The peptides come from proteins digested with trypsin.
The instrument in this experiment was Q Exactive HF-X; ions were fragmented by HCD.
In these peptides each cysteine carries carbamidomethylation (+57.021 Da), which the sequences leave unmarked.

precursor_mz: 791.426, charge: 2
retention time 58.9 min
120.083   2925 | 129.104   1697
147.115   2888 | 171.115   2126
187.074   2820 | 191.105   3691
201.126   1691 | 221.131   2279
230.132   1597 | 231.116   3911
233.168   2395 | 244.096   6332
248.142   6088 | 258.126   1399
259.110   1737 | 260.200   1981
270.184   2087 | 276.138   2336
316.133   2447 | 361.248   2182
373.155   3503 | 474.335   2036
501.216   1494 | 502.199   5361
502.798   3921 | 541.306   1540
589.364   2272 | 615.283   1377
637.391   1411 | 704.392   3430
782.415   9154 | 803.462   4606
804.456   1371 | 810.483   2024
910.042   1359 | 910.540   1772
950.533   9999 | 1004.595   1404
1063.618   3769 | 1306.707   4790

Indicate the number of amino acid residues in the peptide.
Its length is 14 residues.

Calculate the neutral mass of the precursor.
Multiplying (m/z − 1.00728) by 2 gives a neutral mass of 1580.837 Da.

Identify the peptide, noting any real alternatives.
QFGGEIFVDDLTIK [almost certain]

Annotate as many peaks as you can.
147.12 = y1 +K; 260.20 = y2 +I; 361.25 = y3 +T; 474.34 = y4 +L; 589.36 = y5 +D; 704.39 = y6 +D; 803.46 = y7 +V; 950.53 = y8 +F; 1063.62 = y9 +I; 1306.71 = y12 +GGE; 276.14 = b2 +QF; 129.10 = y1-H2O; 258.13 = b2-H2O; 259.11 = b2-NH3; 316.13 = b3-NH3; 373.16 = b4-NH3; 501.22 = b5-H2O; 502.20 = b5-NH3; 615.28 = b6-NH3; 248.14 = a2; 782.42 = precursor-H2O²⁺; 187.07 = internal GE; 244.10 = internal GGE; 120.08 = F immonium

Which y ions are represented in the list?
y1, y2, y3, y4, y5, y6, y7, y8, y9 and y12.

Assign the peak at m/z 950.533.
The identity of the m/z 950.533 peak is y8: the last 8 residues (FVDDLTIK), charge 1+.

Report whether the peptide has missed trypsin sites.
None present.

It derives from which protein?
3-phosphoshikimate 1-carboxyvinyltransferase (aroA, A0AAW9JVI0, Carnobacterium maltaromaticum), residues 202 to 215.